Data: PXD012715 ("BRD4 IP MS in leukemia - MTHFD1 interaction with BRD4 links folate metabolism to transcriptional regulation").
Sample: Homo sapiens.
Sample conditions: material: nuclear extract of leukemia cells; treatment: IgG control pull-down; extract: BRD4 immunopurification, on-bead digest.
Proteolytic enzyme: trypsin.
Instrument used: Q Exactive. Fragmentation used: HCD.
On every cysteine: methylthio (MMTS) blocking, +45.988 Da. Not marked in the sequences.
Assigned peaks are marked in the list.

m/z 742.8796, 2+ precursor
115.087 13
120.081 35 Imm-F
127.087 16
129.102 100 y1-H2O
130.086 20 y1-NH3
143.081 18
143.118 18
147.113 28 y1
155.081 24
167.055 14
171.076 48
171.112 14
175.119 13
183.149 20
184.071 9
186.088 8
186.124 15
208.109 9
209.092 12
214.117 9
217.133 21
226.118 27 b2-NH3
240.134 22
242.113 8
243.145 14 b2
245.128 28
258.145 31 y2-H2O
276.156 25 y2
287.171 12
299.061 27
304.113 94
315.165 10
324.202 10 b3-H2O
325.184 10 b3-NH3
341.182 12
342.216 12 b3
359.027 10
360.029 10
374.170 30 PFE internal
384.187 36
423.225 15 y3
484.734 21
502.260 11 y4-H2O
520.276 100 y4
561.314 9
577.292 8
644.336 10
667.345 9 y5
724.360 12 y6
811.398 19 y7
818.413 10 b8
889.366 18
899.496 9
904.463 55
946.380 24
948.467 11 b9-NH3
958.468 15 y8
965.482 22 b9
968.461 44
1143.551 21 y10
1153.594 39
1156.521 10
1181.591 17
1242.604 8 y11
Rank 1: KNVGQFSGFPFEK
Confidence: 99%
Other contenders: none close
Modifications: none
Elemental formula: C70H101N17O19
Explained intensity: 42%
Cleavages seen: 10 of 12
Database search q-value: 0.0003
Organism: Homo sapiens
Measured neutral mass: 1483.745 Da
Order taken from the database: K1-N2, G4-Q5